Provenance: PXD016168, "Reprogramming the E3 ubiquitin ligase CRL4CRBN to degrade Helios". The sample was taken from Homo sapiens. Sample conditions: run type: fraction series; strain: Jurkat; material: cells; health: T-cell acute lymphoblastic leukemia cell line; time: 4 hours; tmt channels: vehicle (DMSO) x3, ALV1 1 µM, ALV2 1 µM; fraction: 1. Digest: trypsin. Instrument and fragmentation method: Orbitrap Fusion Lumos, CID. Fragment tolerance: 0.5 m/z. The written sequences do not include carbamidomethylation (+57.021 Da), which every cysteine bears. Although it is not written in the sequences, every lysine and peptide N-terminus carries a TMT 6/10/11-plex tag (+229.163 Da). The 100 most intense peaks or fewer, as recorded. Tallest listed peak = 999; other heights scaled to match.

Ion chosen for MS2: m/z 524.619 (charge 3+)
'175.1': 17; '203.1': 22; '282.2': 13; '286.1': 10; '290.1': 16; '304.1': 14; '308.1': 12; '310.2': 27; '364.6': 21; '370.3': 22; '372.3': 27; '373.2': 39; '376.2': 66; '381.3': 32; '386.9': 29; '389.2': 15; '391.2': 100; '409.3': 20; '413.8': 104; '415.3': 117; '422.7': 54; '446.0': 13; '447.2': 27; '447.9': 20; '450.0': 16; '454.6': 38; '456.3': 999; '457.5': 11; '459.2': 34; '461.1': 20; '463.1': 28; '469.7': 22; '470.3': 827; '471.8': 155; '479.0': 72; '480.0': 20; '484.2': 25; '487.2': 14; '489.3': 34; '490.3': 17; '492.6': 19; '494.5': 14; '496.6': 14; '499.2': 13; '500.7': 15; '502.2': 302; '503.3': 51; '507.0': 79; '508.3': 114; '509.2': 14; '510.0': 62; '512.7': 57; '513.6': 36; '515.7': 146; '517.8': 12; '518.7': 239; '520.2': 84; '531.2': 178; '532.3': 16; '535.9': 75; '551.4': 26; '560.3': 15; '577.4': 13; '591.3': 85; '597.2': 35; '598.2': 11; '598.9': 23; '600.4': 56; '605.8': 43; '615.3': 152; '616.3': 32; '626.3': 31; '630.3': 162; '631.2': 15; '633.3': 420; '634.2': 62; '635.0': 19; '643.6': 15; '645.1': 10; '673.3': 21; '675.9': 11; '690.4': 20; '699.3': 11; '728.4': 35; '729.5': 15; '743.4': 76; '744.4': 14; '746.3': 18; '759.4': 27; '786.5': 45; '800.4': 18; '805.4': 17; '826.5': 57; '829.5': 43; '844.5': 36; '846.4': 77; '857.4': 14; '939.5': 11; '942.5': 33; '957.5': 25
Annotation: nothing assigned
First choice: not identified